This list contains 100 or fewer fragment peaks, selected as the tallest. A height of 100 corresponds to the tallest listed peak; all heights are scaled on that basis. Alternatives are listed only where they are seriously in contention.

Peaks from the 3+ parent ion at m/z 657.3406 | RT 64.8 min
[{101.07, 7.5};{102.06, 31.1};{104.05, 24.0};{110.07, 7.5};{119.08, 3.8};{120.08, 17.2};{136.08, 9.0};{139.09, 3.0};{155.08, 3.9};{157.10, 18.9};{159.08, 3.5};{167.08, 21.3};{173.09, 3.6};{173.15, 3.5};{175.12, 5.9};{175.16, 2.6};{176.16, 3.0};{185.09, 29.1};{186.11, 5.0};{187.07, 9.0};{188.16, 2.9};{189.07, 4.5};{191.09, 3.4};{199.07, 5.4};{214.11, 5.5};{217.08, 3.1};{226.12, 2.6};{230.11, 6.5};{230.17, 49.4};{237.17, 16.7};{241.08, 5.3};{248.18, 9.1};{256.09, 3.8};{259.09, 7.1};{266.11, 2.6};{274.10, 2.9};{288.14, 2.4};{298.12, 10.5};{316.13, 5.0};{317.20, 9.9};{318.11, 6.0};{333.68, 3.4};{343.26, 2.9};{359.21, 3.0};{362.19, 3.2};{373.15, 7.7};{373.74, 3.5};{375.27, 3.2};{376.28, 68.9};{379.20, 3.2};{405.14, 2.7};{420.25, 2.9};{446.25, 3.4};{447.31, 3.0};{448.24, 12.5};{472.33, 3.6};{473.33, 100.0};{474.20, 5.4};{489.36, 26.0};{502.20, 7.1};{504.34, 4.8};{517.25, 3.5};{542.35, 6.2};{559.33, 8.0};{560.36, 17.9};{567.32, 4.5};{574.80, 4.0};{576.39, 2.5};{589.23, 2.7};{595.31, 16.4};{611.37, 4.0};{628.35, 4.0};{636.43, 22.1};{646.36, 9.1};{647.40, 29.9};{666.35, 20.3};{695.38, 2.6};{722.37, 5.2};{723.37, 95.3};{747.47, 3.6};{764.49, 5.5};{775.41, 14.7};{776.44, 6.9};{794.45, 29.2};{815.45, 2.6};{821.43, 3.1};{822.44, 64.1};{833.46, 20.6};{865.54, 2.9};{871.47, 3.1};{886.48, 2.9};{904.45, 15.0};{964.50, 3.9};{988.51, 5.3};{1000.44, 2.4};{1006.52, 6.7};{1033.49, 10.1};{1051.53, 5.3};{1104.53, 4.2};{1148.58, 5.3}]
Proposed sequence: (tmt)-SMFAGVPSMGESSPK(tmt) - 99%
Modified residues: a TMT 6/10/11-plex tag on the N-terminus and a TMT 6/10/11-plex tag on K15 | Calculated mass: 1969.0055 Da | Explained intensity: 73% | From protein: Surfeit locus protein 4 (SURF4, A0A669F2X4) | Protein's organism: Oreochromis niloticus | Residues whose order the peaks leave open: none
Fragment assignments: 102.06 = imm. E; 104.05 = imm. M; 120.08 = imm. F; 157.10 = int. GV; 159.08 = int. GE-28; 167.08 = int. PS-18; 185.09 = int. PS; 187.07 = int. GE; 189.07 = int. MG; 199.07 = int. ES-18; 217.08 = int. ES; 230.17 = cleaved tag; 237.17 = y2^2; 256.09 = int. GES-18; 274.10 = int. GES; 298.12 = int. PSM-18; 316.13 = int. PSM; 317.20 = b1; 318.11 = int. MGE; 373.15 = int. PSMG; 376.28 = y1; 405.14 = int. SMGE; 420.25 = a2; 448.24 = b2; 473.33 = y2; 502.20 = int. PSMGE; 542.35 = y3-18; 560.36 = y3; 567.32 = a3; 574.80 = y9^2; 589.23 = int. PSMGES; 595.31 = b3; 647.40 = y4; 666.35 = b4; 695.38 = a5; 723.37 = b5; 776.44 = y5; 794.45 = a6; 815.45 = y6-18; 822.44 = b6; 833.46 = y6; 964.50 = y7; 988.51 = b8-18; 1006.52 = b8; 1051.53 = y8; 1148.58 = y9

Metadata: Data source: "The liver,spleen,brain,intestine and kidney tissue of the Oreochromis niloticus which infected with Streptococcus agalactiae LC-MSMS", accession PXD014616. In terms of species, the sample is from Oreochromis niloticus niloticus. Sample conditions: fraction: 5. enzyme=trypsin. Spectra were acquired by HCD fragmentation; the instrument was Q Exactive.